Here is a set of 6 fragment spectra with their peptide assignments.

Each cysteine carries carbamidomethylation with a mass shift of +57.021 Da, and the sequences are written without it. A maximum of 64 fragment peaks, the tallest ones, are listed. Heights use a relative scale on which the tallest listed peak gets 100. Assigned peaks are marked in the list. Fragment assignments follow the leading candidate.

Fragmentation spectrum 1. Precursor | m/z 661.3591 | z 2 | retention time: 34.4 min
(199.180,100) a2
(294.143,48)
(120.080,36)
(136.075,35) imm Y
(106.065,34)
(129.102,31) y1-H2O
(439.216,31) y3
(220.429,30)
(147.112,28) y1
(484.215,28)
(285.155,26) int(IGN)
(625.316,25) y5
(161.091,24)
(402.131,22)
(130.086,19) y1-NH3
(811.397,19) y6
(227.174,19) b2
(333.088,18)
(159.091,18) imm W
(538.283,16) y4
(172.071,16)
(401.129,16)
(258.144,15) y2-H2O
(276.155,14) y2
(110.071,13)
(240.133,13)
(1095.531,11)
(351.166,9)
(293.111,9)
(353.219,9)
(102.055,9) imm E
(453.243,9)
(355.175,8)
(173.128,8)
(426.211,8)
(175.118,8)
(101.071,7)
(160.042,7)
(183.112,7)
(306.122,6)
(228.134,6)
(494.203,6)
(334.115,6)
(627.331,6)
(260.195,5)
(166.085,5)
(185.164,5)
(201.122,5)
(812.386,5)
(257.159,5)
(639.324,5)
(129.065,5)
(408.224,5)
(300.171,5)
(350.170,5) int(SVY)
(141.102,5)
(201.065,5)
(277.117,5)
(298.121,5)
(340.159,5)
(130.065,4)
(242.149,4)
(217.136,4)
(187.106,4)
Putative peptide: LIGNLWSVYEK (prob. 0.99)
Modifications: none
Calculated monoisotopic mass: 1320.7078 Da
Error: -3.1 ppm
Explained intensity: 44%
Backbone bonds with an ion: 7 of 10
Observed mass: 1320.704 Da

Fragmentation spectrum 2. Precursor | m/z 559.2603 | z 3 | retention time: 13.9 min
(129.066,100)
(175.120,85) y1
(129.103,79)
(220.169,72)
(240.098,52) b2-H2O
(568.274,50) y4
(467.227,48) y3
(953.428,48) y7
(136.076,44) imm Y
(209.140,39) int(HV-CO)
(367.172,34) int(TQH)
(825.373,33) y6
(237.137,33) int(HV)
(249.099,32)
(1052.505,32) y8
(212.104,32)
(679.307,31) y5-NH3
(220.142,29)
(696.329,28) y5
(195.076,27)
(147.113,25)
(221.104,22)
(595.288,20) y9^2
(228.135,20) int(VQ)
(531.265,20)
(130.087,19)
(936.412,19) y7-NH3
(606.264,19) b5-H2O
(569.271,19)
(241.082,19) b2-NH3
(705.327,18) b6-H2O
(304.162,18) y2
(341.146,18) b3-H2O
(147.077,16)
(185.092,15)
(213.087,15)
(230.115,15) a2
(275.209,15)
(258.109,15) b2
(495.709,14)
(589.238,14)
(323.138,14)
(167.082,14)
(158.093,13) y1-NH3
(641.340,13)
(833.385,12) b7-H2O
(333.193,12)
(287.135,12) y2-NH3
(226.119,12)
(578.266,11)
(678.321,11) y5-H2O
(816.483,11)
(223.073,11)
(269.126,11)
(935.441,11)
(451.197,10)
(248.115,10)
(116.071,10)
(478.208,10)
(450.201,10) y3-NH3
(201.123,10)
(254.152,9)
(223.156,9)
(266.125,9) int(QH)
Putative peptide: EQTQHVQEQTYER (prob. 0.99)
Modifications: none
Calculated monoisotopic mass: 1674.7598 Da
Error: -0.4 ppm
Explained intensity: 52%
Backbone bonds with an ion: 10 of 12
Observed mass: 1674.759 Da

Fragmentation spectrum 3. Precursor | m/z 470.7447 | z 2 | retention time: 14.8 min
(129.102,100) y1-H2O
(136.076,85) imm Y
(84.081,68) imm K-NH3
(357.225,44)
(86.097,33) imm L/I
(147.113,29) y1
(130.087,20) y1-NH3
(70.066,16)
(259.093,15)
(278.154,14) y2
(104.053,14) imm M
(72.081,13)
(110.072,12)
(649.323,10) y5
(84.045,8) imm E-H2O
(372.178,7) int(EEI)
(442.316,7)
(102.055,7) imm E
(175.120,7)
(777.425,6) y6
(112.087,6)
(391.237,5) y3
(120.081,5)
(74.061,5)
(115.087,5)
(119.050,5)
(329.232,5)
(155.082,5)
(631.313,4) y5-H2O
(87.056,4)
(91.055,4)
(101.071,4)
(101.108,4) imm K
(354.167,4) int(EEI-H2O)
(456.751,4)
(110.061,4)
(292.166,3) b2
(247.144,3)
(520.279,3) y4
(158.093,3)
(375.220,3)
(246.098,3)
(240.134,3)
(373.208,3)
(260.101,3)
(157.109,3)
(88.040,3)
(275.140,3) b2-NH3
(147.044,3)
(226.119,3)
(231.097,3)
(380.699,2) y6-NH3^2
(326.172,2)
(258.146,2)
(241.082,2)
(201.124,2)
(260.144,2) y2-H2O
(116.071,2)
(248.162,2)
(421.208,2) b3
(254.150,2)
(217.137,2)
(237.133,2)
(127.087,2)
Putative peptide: YKEEIMK (prob. 0.99)
Modifications: none
Calculated monoisotopic mass: 939.4736 Da
Error: +1.4 ppm
Explained intensity: 66%
Backbone bonds with an ion: 6 of 6
Observed mass: 939.475 Da

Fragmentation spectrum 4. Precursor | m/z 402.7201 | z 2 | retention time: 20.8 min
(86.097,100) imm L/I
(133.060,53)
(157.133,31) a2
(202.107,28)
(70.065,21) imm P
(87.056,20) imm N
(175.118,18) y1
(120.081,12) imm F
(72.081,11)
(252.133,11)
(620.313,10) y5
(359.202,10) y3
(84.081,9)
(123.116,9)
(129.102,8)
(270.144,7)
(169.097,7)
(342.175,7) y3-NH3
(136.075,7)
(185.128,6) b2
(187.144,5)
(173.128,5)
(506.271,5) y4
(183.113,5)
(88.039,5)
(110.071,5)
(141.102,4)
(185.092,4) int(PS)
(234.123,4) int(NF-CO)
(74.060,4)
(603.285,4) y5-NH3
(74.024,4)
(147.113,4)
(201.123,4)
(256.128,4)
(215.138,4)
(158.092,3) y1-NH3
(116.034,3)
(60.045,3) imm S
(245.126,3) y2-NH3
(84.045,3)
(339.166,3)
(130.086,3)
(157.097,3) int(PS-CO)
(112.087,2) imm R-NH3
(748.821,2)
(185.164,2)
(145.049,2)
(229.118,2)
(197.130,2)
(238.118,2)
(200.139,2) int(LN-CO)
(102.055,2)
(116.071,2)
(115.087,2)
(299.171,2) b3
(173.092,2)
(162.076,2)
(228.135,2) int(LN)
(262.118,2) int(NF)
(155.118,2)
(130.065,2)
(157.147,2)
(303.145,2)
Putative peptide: ALNFPSR (prob. 0.90)
Modifications: none
Calculated monoisotopic mass: 803.4290 Da
Error: -4.1 ppm
Explained intensity: 53%
Backbone bonds with an ion: 4 of 6
Observed mass: 803.426 Da

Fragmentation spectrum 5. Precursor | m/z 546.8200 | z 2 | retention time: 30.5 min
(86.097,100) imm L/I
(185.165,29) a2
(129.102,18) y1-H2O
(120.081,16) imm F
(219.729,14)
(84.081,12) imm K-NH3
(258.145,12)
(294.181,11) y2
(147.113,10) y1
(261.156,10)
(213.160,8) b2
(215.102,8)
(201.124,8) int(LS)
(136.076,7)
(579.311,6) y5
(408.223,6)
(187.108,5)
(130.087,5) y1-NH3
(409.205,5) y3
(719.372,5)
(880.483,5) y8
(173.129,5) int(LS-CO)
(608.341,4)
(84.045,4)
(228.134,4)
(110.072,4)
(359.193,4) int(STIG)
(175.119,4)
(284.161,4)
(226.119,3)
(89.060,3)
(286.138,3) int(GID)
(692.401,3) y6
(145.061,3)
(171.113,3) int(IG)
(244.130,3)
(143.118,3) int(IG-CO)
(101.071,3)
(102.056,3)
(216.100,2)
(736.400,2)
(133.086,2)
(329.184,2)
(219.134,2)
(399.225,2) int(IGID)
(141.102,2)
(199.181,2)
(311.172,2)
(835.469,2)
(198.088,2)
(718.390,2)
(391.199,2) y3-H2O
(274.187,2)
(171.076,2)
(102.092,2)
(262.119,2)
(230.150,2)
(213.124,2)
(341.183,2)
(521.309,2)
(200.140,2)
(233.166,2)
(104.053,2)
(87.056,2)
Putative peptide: VLSTIGIDFK (prob. 0.99)
Modifications: none
Calculated monoisotopic mass: 1091.6227 Da
Error: +2.5 ppm
Explained intensity: 63%
Backbone bonds with an ion: 6 of 9
Observed mass: 1091.625 Da

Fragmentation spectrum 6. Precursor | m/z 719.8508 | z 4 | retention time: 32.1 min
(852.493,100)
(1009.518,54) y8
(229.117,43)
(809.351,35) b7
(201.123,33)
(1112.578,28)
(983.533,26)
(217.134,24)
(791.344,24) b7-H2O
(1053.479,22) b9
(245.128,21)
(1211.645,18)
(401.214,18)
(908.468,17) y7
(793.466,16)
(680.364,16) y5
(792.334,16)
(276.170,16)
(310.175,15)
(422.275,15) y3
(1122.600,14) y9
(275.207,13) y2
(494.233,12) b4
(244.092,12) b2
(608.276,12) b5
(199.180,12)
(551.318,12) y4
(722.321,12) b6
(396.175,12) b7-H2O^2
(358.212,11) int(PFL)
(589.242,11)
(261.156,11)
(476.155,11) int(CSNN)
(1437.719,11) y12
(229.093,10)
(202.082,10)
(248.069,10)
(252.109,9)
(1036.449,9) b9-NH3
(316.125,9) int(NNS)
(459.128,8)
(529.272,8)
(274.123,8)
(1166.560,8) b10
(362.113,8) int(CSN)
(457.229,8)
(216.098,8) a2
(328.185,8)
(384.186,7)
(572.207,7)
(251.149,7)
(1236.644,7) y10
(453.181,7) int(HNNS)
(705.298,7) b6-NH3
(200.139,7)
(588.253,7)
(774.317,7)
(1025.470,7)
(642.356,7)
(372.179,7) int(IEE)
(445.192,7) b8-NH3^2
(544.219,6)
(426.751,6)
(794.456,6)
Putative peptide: NELHNNSPFLICSNNITDIEEFKK (prob. 0.99)
Modifications: only the fixed ones
Calculated monoisotopic mass: 2875.3811 Da
Error: -2.4 ppm
Explained intensity: 41%
Backbone bonds with an ion: 16 of 23
Observed mass: 2875.374 Da

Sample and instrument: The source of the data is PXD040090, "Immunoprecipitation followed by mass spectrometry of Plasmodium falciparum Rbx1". Sampled organism(s): Plasmodium falciparum 3D7. Interaction partners of the Plasmodium falciparum RING-box protein Rbx1 were identified by Myc-Trap immunoprecipitation from parasites episomally expressing myc-tagged PfRbx1. Wild type D10 parasites processed the same way served as the control, with three experiments each. Parasite lysates (NP-40) immunoprecipitated with Myc-Trap beads; eluates stacked on SDS-PAGE, in-gel trypsin digestion; LC-MS/MS on Q Exactive HF with HCD fragmentation. Sample details: genotype: episomal PfRbx1-myc expression; treatment: Myc-Trap immunoprecipitation; extract: anti-Myc immunoprecipitate eluate. Digestion protease: trypsin. Fragment spectra were generated by HCD and measured on Q Exactive HF.